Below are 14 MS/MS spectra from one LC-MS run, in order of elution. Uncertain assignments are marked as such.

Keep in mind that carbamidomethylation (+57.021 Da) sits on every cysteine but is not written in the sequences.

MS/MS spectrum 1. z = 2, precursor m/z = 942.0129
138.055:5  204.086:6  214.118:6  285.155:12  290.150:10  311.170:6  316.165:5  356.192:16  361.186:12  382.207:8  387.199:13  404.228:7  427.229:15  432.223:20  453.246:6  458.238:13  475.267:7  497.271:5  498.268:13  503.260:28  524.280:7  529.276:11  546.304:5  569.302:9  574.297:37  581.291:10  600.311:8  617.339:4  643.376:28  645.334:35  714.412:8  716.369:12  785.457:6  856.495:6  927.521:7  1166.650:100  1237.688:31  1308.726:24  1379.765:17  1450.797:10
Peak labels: 214.118 is int. AAA; 285.155 is int. AAAA; 290.150 is b3; 311.170 is int. AAAP; 361.186 is b4; 382.207 is int. PAAAA; 404.228 is a5; 432.223 is b5; 453.246 is int. PAAAAA; 475.267 is a6; 497.271 is int. PAAEK; 503.260 is b6; 546.304 is a7; 574.297 is b7; 617.339 is a8; 643.376 is y6; 645.334 is b8; 714.412 is y7; 716.369 is b9; 785.457 is y8; 927.521 is y10; 1166.650 is y13; 1237.688 is y14; 1308.726 is y15; 1379.765 is y16; 1450.797 is y17
Possible peptides:
- FAAAAAAAAPAAAAAAPAAEKK as its M+1 isotope (high)
Molecular formula: C84H136N24O25
Cleavages seen: 11 of 21

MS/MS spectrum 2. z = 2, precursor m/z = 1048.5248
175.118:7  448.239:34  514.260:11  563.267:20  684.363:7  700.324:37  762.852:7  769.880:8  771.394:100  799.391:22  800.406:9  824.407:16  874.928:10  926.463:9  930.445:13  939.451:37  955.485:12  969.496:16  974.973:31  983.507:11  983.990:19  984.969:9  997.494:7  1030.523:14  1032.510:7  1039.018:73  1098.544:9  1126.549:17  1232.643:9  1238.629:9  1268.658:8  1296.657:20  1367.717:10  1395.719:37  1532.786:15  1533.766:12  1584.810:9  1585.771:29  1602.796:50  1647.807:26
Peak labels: 448.239 is y4; 514.260 is b4; 563.267 is y5; 684.363 is b6; 700.324 is y6; 799.391 is y7; 824.407 is b15^2; 874.928 is b16^2; 926.463 is b8; 930.445 is b17-H2O^2; 939.451 is b17^2; 969.496 is y9; 974.973 is b18^2; 983.507 is y18^2; 997.494 is b9; 1039.018 is p-H2O^2; 1098.544 is y10; 1126.549 is b10; 1268.658 is a12; 1296.657 is b12; 1367.717 is a13; 1395.719 is b13; 1532.786 is b14; 1647.807 is b15
Possible peptides:
- ERVEAVNQAEGIVHDTEAK as its M+1 isotope (high)
Molecular formula: C87H143N27O33
Cleavages seen: 13 of 18

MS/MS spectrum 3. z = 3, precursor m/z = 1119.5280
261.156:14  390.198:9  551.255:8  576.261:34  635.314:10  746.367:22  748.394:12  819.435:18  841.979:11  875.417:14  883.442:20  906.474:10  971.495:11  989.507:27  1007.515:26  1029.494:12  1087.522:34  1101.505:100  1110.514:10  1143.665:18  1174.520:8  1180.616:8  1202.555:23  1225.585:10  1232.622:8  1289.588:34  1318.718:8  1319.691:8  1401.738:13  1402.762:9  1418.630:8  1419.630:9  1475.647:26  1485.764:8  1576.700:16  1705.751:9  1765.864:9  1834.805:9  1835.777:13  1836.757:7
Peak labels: 261.156 is y3; 390.198 is y4; 551.255 is y11^2; 576.261 is y6; 635.314 is b6; 746.367 is y8; 748.394 is b7; 819.435 is b8; 875.417 is y9; 906.474 is b9; 989.507 is b10-H2O; 1007.515 is b10; 1101.505 is y11; 1202.555 is y12; 1232.622 is b12; 1289.588 is y13; 1418.630 is y14; 1419.630 is y14 M+1; 1475.647 is y15; 1576.700 is y16; 1705.751 is y17
Possible peptides:
- LAPHESIASTPQSSIEETGESTPEEGIGEEGGK as its M+3 isotope (high)
Molecular formula: C139H221N37O59
Cleavages seen: 18 of 32

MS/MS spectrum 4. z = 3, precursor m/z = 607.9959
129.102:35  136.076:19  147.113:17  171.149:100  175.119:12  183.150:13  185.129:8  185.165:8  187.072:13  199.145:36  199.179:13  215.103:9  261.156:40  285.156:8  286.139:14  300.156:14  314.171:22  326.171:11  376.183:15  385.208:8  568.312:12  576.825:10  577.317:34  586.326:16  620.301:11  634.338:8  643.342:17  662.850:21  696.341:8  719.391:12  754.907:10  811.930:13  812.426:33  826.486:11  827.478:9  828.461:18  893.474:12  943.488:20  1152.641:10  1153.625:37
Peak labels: 129.102 is y1-H2O; 147.113 is y1; 171.149 is a2; 185.129 is int. AL; 187.072 is int. DA; 199.145 is b2; 215.103 is int. VD; 261.156 is y2; 285.156 is int. LGN; 286.139 is int. VDA; 300.156 is int. DAL; 314.171 is b3; 326.171 is int. PID; 376.183 is y3; 385.208 is b4; 568.312 is y11-H2O^2; 577.317 is y11^2; 586.326 is y5; 634.338 is y12^2; 643.342 is y6; 662.850 is y13^2; 719.391 is y14^2; 754.907 is y15^2; 812.426 is y16^2; 828.461 is y8; 943.488 is y9; 1153.625 is y11
Possible peptides:
- VVDALGNPIDGKGPLN[+0.9840]NK (fairly high)
- VVDALGNPIDGKGPLNN[+0.9840]K (very low)
Molecular formula: C79H132N22O27
Cleavages seen: 13 of 17

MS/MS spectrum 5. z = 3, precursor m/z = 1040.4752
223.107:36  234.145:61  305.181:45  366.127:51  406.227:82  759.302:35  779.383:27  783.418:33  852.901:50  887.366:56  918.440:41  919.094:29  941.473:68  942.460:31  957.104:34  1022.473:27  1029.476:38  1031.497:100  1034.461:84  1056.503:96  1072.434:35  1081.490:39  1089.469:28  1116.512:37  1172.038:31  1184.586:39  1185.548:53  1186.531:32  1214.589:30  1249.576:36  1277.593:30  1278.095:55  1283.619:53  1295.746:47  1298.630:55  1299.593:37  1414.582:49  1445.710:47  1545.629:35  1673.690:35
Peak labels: 223.107 is a2; 234.145 is y2; 305.181 is y3; 366.127 is b3; 406.227 is y4; 759.302 is b7; 783.418 is y7; 852.901 is y15^2; 887.366 is b8; 941.473 is y9; 1034.461 is p-NH3^3; 1056.503 is y10; 1072.434 is b10; 1089.469 is b19^2; 1116.512 is y20^2; 1172.038 is y21-NH3^2; 1184.586 is y11; 1185.548 is b11; 1277.593 is y23^2; 1278.095 is y23^2 M+1; 1298.630 is y12; 1299.593 is b12; 1414.582 is b13; 1445.710 is y13; 1545.629 is b14; 1673.690 is b15
Possible peptides:
- SYDAQGHQGQINDMQFNKDGTMFVTASK as its M+1 isotope (high)
Molecular formula: C132H200N38O46S2
Cleavages seen: 18 of 27

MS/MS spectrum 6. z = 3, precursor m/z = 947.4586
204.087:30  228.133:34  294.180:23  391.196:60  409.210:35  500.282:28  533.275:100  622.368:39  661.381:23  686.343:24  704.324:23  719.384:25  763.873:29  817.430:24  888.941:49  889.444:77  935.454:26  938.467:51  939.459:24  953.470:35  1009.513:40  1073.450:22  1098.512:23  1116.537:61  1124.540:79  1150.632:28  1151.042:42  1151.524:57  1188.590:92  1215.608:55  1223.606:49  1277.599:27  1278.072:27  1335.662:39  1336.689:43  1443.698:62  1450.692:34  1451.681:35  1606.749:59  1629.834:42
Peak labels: 228.133 is int. IGG; 409.210 is b4-NH3; 533.275 is y5; 661.381 is y6; 938.467 is y8; 953.470 is b11-H2O; 1009.513 is y9; 1116.537 is b12-H2O; 1124.540 is y10; 1151.042 is y22^2; 1215.608 is b13-H2O; 1223.606 is y11; 1443.698 is y13; 1606.749 is y14
Possible peptides:
- QPISIGGSGSSYVYGYVDANYKPGMTK as its M+1 isotope (fairly high)
Molecular formula: C127H191N31O41S
Cleavages seen: 9 of 26

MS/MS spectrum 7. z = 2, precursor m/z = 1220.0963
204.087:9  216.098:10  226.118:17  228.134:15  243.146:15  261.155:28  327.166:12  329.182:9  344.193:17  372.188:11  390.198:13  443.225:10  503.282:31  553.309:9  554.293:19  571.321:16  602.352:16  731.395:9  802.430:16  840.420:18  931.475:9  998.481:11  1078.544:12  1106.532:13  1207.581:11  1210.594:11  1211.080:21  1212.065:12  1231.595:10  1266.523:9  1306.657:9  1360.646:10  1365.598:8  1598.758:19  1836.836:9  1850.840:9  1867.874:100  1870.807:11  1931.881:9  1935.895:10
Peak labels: 216.098 is int. NT; 228.134 is b2; 243.146 is y2-H2O; 261.155 is y2; 329.182 is b3; 344.193 is int. TNK; 372.188 is y3-H2O; 390.198 is y3; 443.225 is b4; 503.282 is y4; 553.309 is b5-H2O; 554.293 is b5-NH3; 571.321 is b5; 602.352 is y5; 731.395 is y6; 802.430 is y7; 840.420 is b8; 931.475 is y8; 998.481 is y17^2; 1078.544 is y9; 1207.581 is y10; 1210.594 is p-H2O^2; 1211.080 is p-NH3^2; 1231.595 is b11; 1306.657 is y11; 1360.646 is b12; 1598.758 is y13; 1836.836 is b16; 1850.840 is y16-NH3; 1867.874 is y16; 1935.895 is b17
Possible peptides:
- INTNKPGDYEVEFEAEVLENK as its M+1 isotope (high)
Molecular formula: C107H164N26O39
Cleavages seen: 15 of 20

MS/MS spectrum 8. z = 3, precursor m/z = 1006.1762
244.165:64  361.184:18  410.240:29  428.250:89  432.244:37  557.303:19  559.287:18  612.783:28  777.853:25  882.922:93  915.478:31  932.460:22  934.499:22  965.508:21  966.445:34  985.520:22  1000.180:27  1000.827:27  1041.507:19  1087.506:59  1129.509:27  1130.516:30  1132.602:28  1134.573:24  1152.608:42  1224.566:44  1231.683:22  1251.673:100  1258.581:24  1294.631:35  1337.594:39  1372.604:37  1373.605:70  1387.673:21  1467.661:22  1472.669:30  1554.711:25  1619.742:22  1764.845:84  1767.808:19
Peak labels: 244.165 is y2; 410.240 is y4-H2O; 428.250 is y4; 557.303 is y5; 559.287 is b5-NH3; 612.783 is y11^2; 777.853 is y14^2; 882.922 is y16^2; 932.460 is y17^2; 934.499 is b9; 1041.507 is y19^2; 1087.506 is y10; 1134.573 is y21^2; 1152.608 is b11; 1224.566 is y11; 1251.673 is b12; 1294.631 is b24^2; 1387.673 is y26^2; 1467.661 is y13; 1554.711 is y14; 1764.845 is y16
Possible peptides:
- KIGYNTASVAFVPISGWHGDNMLEPSPK as its M+1 isotope (fairly high)
Molecular formula: C137H207N35O40S
Cleavages seen: 12 of 27

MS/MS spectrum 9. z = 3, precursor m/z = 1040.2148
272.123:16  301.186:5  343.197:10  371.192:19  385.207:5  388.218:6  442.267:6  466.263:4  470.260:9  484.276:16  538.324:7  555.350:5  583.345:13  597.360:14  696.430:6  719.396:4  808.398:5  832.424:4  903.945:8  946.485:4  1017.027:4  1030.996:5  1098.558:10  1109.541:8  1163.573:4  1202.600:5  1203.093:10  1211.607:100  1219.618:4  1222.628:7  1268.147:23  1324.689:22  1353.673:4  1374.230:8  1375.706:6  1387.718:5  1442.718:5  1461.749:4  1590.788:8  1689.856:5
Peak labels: 272.123 is b3; 343.197 is a4; 371.192 is b4; 442.267 is a5; 470.260 is b5; 555.350 is a6; 583.345 is b6; 696.430 is b7; 719.396 is y5; 1017.027 is y17^2; 1098.558 is y18^2; 1202.600 is y9-NH3; 1203.093 is y20-NH3^2; 1211.607 is y20^2; 1219.618 is y9; 1268.147 is y21^2; 1324.689 is y22^2; 1374.230 is y23^2; 1461.749 is y11; 1590.788 is y12; 1689.856 is y13
Possible peptides:
- VGDVVLLPEYGGTKVELEENKEFHLFR as its M+1 isotope (fairly high)
Molecular formula: C143H221N35O43
Cleavages seen: 12 of 26

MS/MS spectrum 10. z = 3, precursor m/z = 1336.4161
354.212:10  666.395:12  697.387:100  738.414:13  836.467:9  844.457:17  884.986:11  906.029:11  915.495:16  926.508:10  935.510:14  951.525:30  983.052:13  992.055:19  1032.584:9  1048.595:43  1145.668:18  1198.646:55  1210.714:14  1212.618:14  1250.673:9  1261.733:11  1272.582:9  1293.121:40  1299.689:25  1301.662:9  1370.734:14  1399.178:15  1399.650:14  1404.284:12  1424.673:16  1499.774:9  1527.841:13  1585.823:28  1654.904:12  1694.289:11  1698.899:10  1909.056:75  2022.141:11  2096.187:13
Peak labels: 354.212 is int. PQK; 666.395 is int. PQKVNV; 697.387 is y6; 738.414 is b7; 844.457 is y7; 884.986 is b18^2; 915.495 is y8; 926.508 is b19-H2O^2; 935.510 is b19^2; 951.525 is b9; 983.052 is b20-H2O^2; 992.055 is b20^2; 1198.646 is y11; 1299.689 is y12; 1370.734 is y13; 1585.823 is y15; 1698.899 is y16; 1909.056 is y18; 2022.141 is y19; 2096.187 is b21
Possible peptides:
- GLDPQKVNVPVIGGHSGITIIPLISQATPSVAFPPDQLK as its M+3 isotope (fairly high)
Molecular formula: C183H299N47O53
Cleavages seen: 14 of 38

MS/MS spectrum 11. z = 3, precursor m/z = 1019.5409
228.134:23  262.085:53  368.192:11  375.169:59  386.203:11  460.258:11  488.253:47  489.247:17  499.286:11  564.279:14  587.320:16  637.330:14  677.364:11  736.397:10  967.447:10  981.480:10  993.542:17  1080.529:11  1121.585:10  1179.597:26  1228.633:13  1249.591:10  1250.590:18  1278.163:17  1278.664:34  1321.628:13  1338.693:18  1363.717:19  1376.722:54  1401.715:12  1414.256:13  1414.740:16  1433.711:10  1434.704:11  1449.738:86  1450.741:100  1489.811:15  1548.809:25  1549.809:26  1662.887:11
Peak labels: 228.134 is b2; 368.192 is b4-H2O; 386.203 is b4; 489.247 is y4-H2O; 499.286 is b5; 564.279 is y5; 677.364 is y6; 736.397 is y14-H2O^2; 1121.585 is y22^2; 1228.633 is y24^2; 1278.163 is y25^2; 1278.664 is y25^2 M+1; 1376.722 is y13; 1489.811 is y14
Possible peptides:
- NLTGIVVDSGDGVTHVIPVAEGFVIGSCIK as its M+3 isotope (fairly high)
Molecular formula: C135H221N35O43S
Cleavages seen: 9 of 29

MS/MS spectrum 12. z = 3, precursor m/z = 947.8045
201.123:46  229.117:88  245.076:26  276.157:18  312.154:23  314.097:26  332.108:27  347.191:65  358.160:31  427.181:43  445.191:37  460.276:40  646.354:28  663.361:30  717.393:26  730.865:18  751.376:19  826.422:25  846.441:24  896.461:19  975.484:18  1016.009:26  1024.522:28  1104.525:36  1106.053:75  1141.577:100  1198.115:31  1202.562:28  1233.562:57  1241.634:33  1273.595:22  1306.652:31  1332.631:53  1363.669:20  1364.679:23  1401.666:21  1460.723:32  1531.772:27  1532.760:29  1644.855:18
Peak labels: 201.123 is a2; 229.117 is b2; 245.076 is int. DE; 276.157 is y2; 314.097 is int. DES-H2O; 332.108 is int. DES; 347.191 is y3; 358.160 is b3; 427.181 is b4-H2O; 445.191 is b4; 460.276 is y4; 646.354 is y5; 717.393 is y6; 730.865 is y12^2; 846.441 is y7; 896.461 is y15^2; 975.484 is y8; 1016.009 is y17-NH3^2; 1024.522 is y17^2; 1104.525 is y9; 1106.053 is y18^2; 1141.577 is y19^2; 1198.115 is y20^2; 1233.562 is y10; 1241.634 is y21^2; 1332.631 is y11; 1363.669 is y23^2; 1460.723 is y12; 1531.772 is y13; 1644.855 is y14
Possible peptides:
- LDESLAYQQFLAKVEEEEAWIAEK as its M+2 isotope (high)
Molecular formula: C129H195N29O43
Cleavages seen: 21 of 23

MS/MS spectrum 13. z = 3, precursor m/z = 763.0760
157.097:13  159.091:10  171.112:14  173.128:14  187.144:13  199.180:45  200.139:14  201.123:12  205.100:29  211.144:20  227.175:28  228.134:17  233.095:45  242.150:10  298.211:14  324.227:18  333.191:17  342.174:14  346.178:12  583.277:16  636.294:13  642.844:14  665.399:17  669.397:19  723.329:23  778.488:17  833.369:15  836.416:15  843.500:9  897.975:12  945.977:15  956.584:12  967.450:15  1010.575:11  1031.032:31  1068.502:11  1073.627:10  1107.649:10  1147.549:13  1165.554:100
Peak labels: none made
Possible peptides: no reliable match

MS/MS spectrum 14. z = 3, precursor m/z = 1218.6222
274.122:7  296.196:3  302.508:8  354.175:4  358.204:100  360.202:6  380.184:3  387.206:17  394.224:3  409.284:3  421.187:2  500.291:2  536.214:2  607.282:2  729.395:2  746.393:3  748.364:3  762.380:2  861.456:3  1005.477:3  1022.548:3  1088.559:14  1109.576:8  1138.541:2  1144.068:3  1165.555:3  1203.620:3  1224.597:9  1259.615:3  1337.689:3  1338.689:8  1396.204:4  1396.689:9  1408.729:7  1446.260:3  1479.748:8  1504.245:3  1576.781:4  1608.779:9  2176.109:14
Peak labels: 354.175 is int. QPQ; 387.206 is b3; 421.187 is int. CLF; 500.291 is b4; 536.214 is int. CLFD; 746.393 is y6; 762.380 is b6; 861.456 is b7; 1022.548 is y8; 1088.559 is y19^2; 1109.576 is y9; 1144.068 is y20-NH3^2; 1224.597 is y10; 1337.689 is y11; 1338.689 is y24^2; 1396.204 is y25^2; 1408.729 is y12; 1479.748 is y13; 1576.781 is y28^2; 2176.109 is y19
Possible peptides:
- IICLFDVDGTLTQPQQTIEAALDSYIQDDLKK as its M+2 isotope (fairly high)
Molecular formula: C161H259N39O55S
Cleavages seen: 13 of 31

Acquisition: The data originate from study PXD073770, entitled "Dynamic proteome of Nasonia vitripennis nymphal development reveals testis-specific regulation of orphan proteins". The sample is from Nasonia vitripennis. The proteins underwent trypsin digestion. Measurements were performed with Q Exactive HF as the instrument.